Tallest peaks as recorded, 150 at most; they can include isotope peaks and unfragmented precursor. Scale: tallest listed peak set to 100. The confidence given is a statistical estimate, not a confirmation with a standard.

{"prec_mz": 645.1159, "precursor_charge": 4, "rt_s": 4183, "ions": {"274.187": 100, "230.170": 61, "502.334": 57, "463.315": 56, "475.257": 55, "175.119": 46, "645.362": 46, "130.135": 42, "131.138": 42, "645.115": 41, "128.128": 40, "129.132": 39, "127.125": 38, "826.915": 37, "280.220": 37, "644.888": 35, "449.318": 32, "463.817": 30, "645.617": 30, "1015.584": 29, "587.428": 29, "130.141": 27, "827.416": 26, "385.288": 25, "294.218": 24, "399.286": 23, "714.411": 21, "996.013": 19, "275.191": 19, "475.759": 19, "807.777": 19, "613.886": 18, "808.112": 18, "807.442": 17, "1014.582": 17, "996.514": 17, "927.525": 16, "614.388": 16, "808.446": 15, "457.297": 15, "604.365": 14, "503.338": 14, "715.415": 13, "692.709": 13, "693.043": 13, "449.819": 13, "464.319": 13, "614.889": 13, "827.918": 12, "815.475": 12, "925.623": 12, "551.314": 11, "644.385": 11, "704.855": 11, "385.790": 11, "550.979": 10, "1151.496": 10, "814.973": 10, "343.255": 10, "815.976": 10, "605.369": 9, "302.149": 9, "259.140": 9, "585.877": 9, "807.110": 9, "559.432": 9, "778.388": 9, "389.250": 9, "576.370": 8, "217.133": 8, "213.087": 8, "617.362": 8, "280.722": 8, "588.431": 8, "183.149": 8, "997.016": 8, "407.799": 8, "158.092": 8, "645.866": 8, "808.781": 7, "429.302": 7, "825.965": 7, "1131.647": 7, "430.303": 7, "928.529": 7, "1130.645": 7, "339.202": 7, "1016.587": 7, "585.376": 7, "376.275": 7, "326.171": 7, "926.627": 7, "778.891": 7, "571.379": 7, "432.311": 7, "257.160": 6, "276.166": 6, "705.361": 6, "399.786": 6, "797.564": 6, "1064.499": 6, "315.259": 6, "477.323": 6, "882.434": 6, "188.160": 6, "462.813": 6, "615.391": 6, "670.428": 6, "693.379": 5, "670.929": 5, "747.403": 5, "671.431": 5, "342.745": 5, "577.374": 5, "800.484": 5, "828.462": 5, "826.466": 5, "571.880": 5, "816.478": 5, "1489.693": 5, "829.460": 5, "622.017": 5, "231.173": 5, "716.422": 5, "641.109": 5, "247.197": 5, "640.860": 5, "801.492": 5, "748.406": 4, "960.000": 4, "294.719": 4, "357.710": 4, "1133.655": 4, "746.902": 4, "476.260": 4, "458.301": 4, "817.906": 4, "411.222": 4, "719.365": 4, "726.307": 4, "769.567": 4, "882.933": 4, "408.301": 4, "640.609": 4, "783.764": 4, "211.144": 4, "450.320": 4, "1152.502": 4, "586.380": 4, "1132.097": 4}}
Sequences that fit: {"[TMT6plex]-K[TMT6plex]PLQPFGLSSDVNPDIITR + a sodium ion in place of a proton (+21.982 Da) (site open)": "highly likely"}
From protein: Hemocyanin type 1 (A0A7R6RYX0)
Position in protein: 1096-1114
Annotated peaks: reporter ion = 127.125, reporter ion = 128.128, reporter ion = 129.132, reporter ion = 130.135, reporter ion = 130.141, reporter ion = 131.138, y1-NH3 = 158.092, y1 = 175.119, PL-CO internal = 183.149, PL internal = 211.144, PD internal = 213.087, cleaved tag = 230.170, cleaved tag 13C = 231.173, y2-NH3 = 259.140, y2 = 276.166, b1^2 = 294.218, b1^2 13C = 294.719, PFG internal = 302.149, PDI internal = 326.171, PLQ internal = 339.202, b2^2 = 342.745, y6^2 = 357.710, y3 = 389.250, b3^2 = 399.286, b3^2 13C = 399.786, b4^2 = 463.315, b4^2 13C = 463.817, b4^2 13C2 = 464.319, y4 = 502.334, y4 13C = 503.338, a1 = 559.432, b6-H2O^2 = 576.370, b6^2 = 585.376, b6^2 13C = 585.877, b6^2 13C2 = 586.380, b1 = 587.428, b1 13C = 588.431, b7^2 = 613.886, b7^2 13C = 614.388, b7^2 13C2 = 614.889, b7^2 13C3 = 615.391, y5 = 617.362, precursor-H2O^4 = 640.609, precursor-NH3^4 = 640.860, precursor-NH3^4 13C = 641.109, precursor^4 = 645.115, precursor^4 13C = 645.362, precursor^4 13C2 = 645.617, precursor^4 13C3 = 645.866, b8^2 = 670.428, b8^2 13C = 670.929, b8^2 13C2 = 671.431, y13^2 = 704.855, y13^2 13C = 705.361, y6 = 714.411, y6 13C = 715.415, y6 13C2 = 716.422, a3 = 769.567, y14^2 = 778.388, y14^2 13C = 778.891, b3 = 797.564, y15-H2O^2 = 817.906, b11^2 = 825.965, b11^2 13C = 826.466, y15^2 = 826.915, y15^2 13C = 827.416, y15^2 13C2 = 827.918, y7 = 828.462, y7 13C = 829.460, y16-NH3^2 = 882.434, y16-NH3^2 13C = 882.933, b4 = 925.623, b4 13C = 926.627, y8 = 927.525, y8 13C = 928.529, y18^2 = 996.013, y18^2 13C = 996.514, y18^2 13C2 = 997.016

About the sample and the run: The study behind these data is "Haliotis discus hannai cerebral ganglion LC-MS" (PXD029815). Taxon: Haliotis discus hannai. Experimental condition: run type: fraction series; material: cerebral ganglion; time of day: 00:00 (group D) and 12:00 (group L) mixed in TMT set. Enzyme: trypsin. Data were collected with HCD fragmentation on LTQ FT.